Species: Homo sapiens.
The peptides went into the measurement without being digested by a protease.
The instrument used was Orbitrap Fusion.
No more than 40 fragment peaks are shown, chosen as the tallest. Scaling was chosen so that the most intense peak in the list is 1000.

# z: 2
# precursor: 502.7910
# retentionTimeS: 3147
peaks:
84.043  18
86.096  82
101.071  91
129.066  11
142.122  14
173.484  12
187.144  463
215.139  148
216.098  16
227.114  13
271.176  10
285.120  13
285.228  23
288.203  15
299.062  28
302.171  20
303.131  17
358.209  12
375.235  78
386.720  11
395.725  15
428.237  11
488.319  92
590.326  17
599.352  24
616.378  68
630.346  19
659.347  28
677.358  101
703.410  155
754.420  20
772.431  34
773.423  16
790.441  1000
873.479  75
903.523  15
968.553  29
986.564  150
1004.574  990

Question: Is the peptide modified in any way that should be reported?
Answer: The answer is no.

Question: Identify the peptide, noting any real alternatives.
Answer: TLSSQISRL
Estimated probability: 99%

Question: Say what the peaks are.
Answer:
84.043	immonium Q-NH3
86.096	immonium L/I
101.071	immonium Q
187.144	a2
215.139	b2
216.098	int(SQ)
271.176	y2-NH3
285.120	int(SSQ-H2O)
288.203	y2
302.171	b3
303.131	int(SSQ)
358.209	y3-NH3
375.235	y3
386.720	y7-H2O 2+
395.725	y7 2+
428.237	b8-H2O 2+
488.319	y4
599.352	y5-NH3
616.378	y5
630.346	b6
703.410	y6
772.431	y7-H2O
773.423	y7-NH3
790.441	y7
873.479	b8
903.523	y8
1004.574	prec

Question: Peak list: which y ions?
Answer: y2, y3, y4, y5, y6, y7 and y8.

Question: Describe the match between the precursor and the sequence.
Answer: From the calculated m/z, 502.7904, an error of +1.2 ppm follows.

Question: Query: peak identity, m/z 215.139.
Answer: What appears at m/z 215.139 is b2, namely the first 2 residues (TL), charge 1+.

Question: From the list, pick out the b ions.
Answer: b2, b3, b6 and b8.